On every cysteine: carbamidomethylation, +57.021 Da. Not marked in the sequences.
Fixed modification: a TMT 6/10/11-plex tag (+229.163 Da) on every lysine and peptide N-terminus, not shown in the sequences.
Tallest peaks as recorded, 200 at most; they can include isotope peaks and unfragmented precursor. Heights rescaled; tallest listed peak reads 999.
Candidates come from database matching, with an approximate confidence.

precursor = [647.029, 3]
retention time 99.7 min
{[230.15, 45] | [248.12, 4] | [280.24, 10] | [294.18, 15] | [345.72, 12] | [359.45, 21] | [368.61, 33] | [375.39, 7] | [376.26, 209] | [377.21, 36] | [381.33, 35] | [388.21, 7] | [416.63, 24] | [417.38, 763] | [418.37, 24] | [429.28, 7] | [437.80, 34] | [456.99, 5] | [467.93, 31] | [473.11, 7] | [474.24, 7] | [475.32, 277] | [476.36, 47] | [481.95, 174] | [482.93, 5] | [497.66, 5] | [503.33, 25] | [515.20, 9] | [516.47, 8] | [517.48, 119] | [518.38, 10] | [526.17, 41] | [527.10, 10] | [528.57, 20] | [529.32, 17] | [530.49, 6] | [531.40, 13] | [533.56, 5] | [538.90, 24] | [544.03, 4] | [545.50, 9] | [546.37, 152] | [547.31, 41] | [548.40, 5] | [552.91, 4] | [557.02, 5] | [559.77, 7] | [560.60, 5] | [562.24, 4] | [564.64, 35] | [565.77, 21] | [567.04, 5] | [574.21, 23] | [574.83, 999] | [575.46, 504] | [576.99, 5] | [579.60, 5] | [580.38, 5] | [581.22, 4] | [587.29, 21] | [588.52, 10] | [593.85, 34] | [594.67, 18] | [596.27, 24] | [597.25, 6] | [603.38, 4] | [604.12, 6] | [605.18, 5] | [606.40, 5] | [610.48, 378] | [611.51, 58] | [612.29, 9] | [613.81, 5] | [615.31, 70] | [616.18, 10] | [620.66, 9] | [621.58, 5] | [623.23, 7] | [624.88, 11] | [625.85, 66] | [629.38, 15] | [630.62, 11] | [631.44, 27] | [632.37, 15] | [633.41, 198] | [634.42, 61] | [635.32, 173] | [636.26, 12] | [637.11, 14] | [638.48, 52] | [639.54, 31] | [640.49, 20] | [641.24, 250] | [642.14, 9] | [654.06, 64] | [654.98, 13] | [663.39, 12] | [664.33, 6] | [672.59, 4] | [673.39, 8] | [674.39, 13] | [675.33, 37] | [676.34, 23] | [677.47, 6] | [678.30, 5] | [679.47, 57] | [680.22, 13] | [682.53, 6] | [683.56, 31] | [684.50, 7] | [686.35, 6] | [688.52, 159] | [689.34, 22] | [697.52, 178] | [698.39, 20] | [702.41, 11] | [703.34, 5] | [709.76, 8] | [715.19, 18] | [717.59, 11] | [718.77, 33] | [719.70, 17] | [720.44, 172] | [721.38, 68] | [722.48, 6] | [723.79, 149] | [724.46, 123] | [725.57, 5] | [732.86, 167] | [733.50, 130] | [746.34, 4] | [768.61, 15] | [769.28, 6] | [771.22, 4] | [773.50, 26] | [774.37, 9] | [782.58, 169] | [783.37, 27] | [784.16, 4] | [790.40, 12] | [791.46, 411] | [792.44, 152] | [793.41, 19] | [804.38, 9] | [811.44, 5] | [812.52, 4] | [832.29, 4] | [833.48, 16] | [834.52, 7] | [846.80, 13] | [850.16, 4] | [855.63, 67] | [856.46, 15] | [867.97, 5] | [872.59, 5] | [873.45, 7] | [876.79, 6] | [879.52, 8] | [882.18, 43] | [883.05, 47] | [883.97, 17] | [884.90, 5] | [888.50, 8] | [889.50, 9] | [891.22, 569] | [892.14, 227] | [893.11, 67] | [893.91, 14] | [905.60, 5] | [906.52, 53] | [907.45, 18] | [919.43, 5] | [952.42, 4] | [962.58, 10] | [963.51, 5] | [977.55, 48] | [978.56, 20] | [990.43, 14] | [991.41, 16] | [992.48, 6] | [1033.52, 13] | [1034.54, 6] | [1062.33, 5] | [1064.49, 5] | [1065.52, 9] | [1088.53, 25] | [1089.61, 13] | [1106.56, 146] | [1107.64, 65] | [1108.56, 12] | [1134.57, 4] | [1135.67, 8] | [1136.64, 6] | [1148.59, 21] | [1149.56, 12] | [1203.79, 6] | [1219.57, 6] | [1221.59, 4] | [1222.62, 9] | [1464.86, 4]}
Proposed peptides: {"KMDEADASSAVK": 0.99}
PTMs: only the fixed ones
Matched intensity: 60%
Bonds covered: 10 of 11
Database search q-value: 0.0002
Source protein: TAR DNA-binding protein 43 (Tardbp, A0A8I6GLU8)
Neutral mass: 1938.065 Da
Ions assigned: 376.26 is y(1) | 377.21 is y(1) 13C | 417.38 is b(3)++ | 475.32 is y(2) | 476.36 is y(2) 13C | 481.95 is b(4)++ | 517.48 is b(5)++ | 546.37 is y(3) | 547.31 is y(3) 13C | 574.83 is b(6)++ | 587.29 is b(1) | 610.48 is b(7)++ | 615.31 is y(4)-H2O | 616.18 is y(4)-H2O 13C | 633.41 is y(4) | 634.42 is y(4) 13C | 641.24 is precursor-H2O+++ | 654.06 is b(8)++ | 688.52 is b(9)-H2O++ | 697.52 is b(9)++ | 720.44 is y(5) | 721.38 is y(5) 13C | 723.79 is b(10)-H2O++ | 732.86 is b(10)++ | 782.58 is b(11)++ | 791.46 is y(6) | 792.44 is y(6) 13C | 906.52 is y(7) | 907.45 is y(7) 13C | 977.55 is y(8) | 978.56 is y(8) 13C | 1088.53 is y(9)-H2O | 1089.61 is y(9)-H2O 13C | 1106.56 is y(9) | 1107.64 is y(9) 13C | 1148.59 is b(6) | 1149.56 is b(6) 13C

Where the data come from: Sample origin: Rattus norvegicus. Experimental condition: strain: Han Wistar (RjHan:WI); time: 12 weeks on diet; diet: CDAA and CSAA animals mixed in one TMT plex. The digestion used trypsin. MS instrument: Orbitrap Fusion Lumos | fragmentation: CID. Fragment masses are of low resolution, good to about 0.5 m/z.